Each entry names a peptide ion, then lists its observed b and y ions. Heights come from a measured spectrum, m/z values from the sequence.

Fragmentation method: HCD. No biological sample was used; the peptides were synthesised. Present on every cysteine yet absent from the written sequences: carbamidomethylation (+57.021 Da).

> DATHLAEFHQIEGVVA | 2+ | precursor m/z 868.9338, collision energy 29
187.0713	3	b2
189.1234	7	y2
425.1779	13	b4
511.7382	5	b9^2
538.2620	14	b5
575.7675	49	b10^2
609.2991	7	b6
632.3094	26	b11^2
696.8307	29	b12^2
725.3415	100	b13^2
738.3417	9	b7
774.8757	46	b14^2
775.9017	2	y14^2
811.4203	4	y15^2
824.4099	17	b15^2
852.4574	4	y8
885.4101	6	b8
1022.4690	8	b9
1150.5276	7	b10
1199.6055	3	y11
1263.6117	4	b11
1449.6757	2	b13

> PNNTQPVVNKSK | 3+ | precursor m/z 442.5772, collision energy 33
147.1128	8	y1
212.1030	22	b2
234.1448	8	y2
326.1459	12	b3
386.2398	28	y7^2
427.1936	22	b4
476.2827	39	y4
555.2521	72	b5
575.3511	100	y5
674.4196	24	y6
771.4723	59	y7

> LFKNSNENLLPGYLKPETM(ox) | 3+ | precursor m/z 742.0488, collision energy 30
166.0532	11	y1
261.1598	9	b2
267.1009	13	y2
389.2547	2	b3
396.1435	1	y3
417.2112	3	b7^2
449.2230	1	y7^2
474.2327	32	b8^2
493.1963	62	y4
503.2976	4	b4
526.2601	100	y9^2
530.7747	26	b9^2
582.8021	5	y10^2
587.3168	3	b10^2
590.3297	2	b5
621.2913	23	y5
704.3726	3	b6
734.3753	16	y6
833.4152	8	b7
897.4387	13	y7
947.4581	26	b8
954.4601	20	y8
982.4933	1	y17^2
1051.5128	100	y9
1060.5422	27	b9
1164.5969	2	y10
1173.6262	15	b10

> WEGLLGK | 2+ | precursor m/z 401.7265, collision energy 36
147.1128	27	y1
204.1343	100	y2
316.1292	4	b2
317.2183	54	y3
373.1506	4	b3
430.3024	6	y4
486.2347	1	b4
487.3239	17	y5
616.3665	11	y6

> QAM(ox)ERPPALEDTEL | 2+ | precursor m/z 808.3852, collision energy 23
362.1922	26	y3
632.2820	100	b5
678.3167	63	b12^2
742.8380	71	b13^2
790.3829	22	y7
897.4247	49	b8
984.4884	79	y9
1010.5088	65	b9
1139.5514	54	b10
1254.5784	39	b11
1355.6260	39	b12
1416.6675	23	y12

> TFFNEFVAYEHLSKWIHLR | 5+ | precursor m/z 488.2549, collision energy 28
175.1190	4	y1
213.1346	4	y3^2
249.1234	14	b2
269.6766	2	y4^2
288.2030	5	y2
362.7163	6	y5^2
396.1918	5	b3
397.2366	7	y9^3
425.2619	14	y3
440.2508	3	y10^3
470.2798	5	y7^2
494.6053	21	y11^3
510.2347	7	b4
518.2843	100	y12^3
526.8218	3	y8^2
538.3460	10	y4
551.3071	50	y13^3
595.3513	15	y9^2
600.3299	5	y14^3
639.2773	22	b5
659.8726	14	y10^2
724.4253	6	y5
741.4042	24	y11^2
776.9228	30	y12^2
786.3457	4	b6
826.4570	3	y13^2
939.5523	2	y7

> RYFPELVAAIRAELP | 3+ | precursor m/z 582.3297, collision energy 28
116.0706	45	y1
229.1547	11	y2
403.7134	7	b6^2
453.2476	6	b7^2
488.7662	5	b8^2
693.3355	25	b5
698.4196	8	y6
758.9172	67	b13^2
769.4567	14	y7
806.4196	35	b6
815.4592	100	b14^2
840.4938	26	y8
905.4880	9	b7
939.5622	5	y9